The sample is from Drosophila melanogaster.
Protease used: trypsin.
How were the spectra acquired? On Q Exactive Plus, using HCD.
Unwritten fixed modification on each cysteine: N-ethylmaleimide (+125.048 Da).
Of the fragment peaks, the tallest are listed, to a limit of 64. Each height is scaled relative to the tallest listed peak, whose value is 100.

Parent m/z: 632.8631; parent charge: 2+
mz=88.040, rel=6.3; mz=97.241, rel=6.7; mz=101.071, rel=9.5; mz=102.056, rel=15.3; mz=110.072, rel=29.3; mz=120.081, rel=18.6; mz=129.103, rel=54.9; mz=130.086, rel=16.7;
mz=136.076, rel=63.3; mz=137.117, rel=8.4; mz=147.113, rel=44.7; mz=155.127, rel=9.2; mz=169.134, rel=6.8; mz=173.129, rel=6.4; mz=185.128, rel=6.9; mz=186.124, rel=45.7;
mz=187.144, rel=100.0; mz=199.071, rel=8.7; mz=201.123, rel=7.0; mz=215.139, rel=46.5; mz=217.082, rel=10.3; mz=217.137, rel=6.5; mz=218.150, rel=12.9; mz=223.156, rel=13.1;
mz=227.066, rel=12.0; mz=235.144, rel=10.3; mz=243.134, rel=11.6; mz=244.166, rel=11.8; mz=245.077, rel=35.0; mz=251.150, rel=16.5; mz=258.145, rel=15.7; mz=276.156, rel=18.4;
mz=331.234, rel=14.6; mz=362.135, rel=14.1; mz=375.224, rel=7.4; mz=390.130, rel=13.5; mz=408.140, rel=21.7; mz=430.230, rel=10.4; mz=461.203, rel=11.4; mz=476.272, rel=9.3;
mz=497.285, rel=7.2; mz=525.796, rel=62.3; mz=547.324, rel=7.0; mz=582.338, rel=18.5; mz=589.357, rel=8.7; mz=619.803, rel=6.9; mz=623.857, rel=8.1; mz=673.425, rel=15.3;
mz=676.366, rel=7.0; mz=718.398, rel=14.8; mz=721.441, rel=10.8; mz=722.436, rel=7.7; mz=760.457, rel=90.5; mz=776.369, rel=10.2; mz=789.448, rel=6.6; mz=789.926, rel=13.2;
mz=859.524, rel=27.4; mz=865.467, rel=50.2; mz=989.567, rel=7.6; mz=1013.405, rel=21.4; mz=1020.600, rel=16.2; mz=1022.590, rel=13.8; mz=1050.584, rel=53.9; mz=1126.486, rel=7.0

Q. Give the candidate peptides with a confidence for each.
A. TLGKFELTVEK (0.99)

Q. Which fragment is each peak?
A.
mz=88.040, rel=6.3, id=?; mz=97.241, rel=6.7, id=?; mz=101.071, rel=9.5, id=?; mz=102.056, rel=15.3, id=immonium E; mz=110.072, rel=29.3, id=?; mz=120.081, rel=18.6, id=immonium F; mz=129.103, rel=54.9, id=y(1)-H2O; mz=130.086, rel=16.7, id=y(1)-NH3;
mz=136.076, rel=63.3, id=?; mz=137.117, rel=8.4, id=?; mz=147.113, rel=44.7, id=y(1); mz=155.127, rel=9.2, id=?; mz=169.134, rel=6.8, id=?; mz=173.129, rel=6.4, id=int(TV-CO); mz=185.128, rel=6.9, id=?; mz=186.124, rel=45.7, id=int(GK);
mz=187.144, rel=100.0, id=a(2); mz=199.071, rel=8.7, id=?; mz=201.123, rel=7.0, id=int(TV); mz=215.139, rel=46.5, id=b(2); mz=217.082, rel=10.3, id=?; mz=217.137, rel=6.5, id=?; mz=218.150, rel=12.9, id=?; mz=223.156, rel=13.1, id=?;
mz=227.066, rel=12.0, id=?; mz=235.144, rel=10.3, id=?; mz=243.134, rel=11.6, id=int(EL); mz=244.166, rel=11.8, id=a(3); mz=245.077, rel=35.0, id=?; mz=251.150, rel=16.5, id=?; mz=258.145, rel=15.7, id=y(2)-H2O; mz=276.156, rel=18.4, id=y(2);
mz=331.234, rel=14.6, id=?; mz=362.135, rel=14.1, id=?; mz=375.224, rel=7.4, id=y(3); mz=390.130, rel=13.5, id=?; mz=408.140, rel=21.7, id=?; mz=430.230, rel=10.4, id=?; mz=461.203, rel=11.4, id=?; mz=476.272, rel=9.3, id=y(4);
mz=497.285, rel=7.2, id=y(8)++; mz=525.796, rel=62.3, id=y(9)++; mz=547.324, rel=7.0, id=b(5); mz=582.338, rel=18.5, id=y(10)++; mz=589.357, rel=8.7, id=y(5); mz=619.803, rel=6.9, id=?; mz=623.857, rel=8.1, id=parent-H2O++; mz=673.425, rel=15.3, id=?;
mz=676.366, rel=7.0, id=b(6); mz=718.398, rel=14.8, id=y(6); mz=721.441, rel=10.8, id=?; mz=722.436, rel=7.7, id=?; mz=760.457, rel=90.5, id=?; mz=776.369, rel=10.2, id=?; mz=789.448, rel=6.6, id=b(7); mz=789.926, rel=13.2, id=?;
mz=859.524, rel=27.4, id=?; mz=865.467, rel=50.2, id=y(7); mz=989.567, rel=7.6, id=b(9); mz=1013.405, rel=21.4, id=?; mz=1020.600, rel=16.2, id=?; mz=1022.590, rel=13.8, id=?; mz=1050.584, rel=53.9, id=y(9); mz=1126.486, rel=7.0, id=?
Likely interfering peptide: EDYVSTQIIAK (2+, m/z 633.83): 218.150 is y(2), 245.077 is b(2), 331.234 is y(3), 408.140 is b(3), 673.425 is y(6), 760.457 is y(7), 859.524 is y(8), 1022.590 is y(9)